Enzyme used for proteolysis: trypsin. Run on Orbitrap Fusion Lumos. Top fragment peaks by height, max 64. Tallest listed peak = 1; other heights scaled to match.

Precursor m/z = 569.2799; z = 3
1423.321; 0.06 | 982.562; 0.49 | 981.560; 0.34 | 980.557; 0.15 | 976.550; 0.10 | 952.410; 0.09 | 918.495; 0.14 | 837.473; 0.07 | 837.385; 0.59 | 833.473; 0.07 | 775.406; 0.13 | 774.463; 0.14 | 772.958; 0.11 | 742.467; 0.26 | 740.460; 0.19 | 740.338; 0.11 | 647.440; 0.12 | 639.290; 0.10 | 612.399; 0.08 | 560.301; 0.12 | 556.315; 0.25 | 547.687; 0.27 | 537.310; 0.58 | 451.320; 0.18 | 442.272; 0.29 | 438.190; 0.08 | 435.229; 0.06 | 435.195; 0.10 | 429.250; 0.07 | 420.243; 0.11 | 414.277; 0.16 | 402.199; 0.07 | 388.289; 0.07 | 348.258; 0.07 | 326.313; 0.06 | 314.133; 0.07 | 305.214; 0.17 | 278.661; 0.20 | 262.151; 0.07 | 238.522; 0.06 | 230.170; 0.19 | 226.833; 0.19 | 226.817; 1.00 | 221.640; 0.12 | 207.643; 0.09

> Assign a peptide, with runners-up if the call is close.
[+304.2071]-HNPTDPTWYDR
Estimated confidence: 99%

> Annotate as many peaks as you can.
837.385 y6, 442.272 b1, 556.315 b2, 278.661 b2²⁺, 305.214 tag ion, 414.277 a1, 221.640 b1²⁺, 740.338 y5, 639.290 y4, 435.195 y3-H2O, 952.410 y7, 314.133 internal-PTD, 435.229 b5²⁺

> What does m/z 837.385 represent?
The ion y6 accounts for m/z 837.385: the last 6 residues (PTWYDR), charge 1+.

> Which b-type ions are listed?
b1, b2 and b5.

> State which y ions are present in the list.
y4, y5, y6 and y7.